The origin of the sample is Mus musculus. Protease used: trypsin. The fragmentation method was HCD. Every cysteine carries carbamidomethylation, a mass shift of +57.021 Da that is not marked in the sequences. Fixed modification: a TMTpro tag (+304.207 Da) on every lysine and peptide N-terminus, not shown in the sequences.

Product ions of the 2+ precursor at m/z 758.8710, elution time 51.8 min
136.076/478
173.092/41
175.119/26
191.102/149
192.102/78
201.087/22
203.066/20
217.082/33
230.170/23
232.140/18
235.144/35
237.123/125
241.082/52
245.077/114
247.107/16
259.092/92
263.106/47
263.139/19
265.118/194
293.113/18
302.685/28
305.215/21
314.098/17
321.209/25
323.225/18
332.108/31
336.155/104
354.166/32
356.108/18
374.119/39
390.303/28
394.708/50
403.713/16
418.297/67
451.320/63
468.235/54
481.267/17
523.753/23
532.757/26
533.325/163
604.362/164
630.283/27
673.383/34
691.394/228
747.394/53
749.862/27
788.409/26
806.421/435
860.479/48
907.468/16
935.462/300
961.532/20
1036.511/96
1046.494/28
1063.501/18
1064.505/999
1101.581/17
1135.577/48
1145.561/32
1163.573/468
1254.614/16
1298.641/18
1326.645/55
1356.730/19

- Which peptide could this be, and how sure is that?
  {"LDASDEEVYTA": 0.99}

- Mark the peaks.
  [(136.076, "imm Y"), (173.092, "y2-H2O"), (191.102, "y2"), (203.066, "int SD"), (217.082, "int DE-CO"), (235.144, "int VY-CO"), (237.123, "int YT-CO"), (241.082, "int EE-H2O"), (245.077, "int DE"), (247.107, "int YT-H2O"), (259.092, "int EE"), (263.139, "int VY"), (265.118, "int YT"), (305.215, "whole tag"), (314.098, "int SDE-H2O"), (332.108, "int SDE"), (336.155, "y3-H2O"), (354.166, "y3"), (356.108, "int DEE-H2O"), (374.119, "int DEE"), (390.303, "a1"), (418.297, "b1"), (533.325, "b2"), (604.362, "b3"), (673.383, "b4-H2O"), (691.394, "b4"), (749.862, "p-H2O 2+"), (788.409, "b5-H2O"), (806.421, "b5"), (907.468, "a6"), (935.462, "b6"), (1036.511, "a7"), (1046.494, "b7-H2O"), (1064.505, "b7"), (1135.577, "a8"), (1145.561, "b8-H2O"), (1163.573, "b8"), (1298.641, "a9"), (1326.645, "b9")]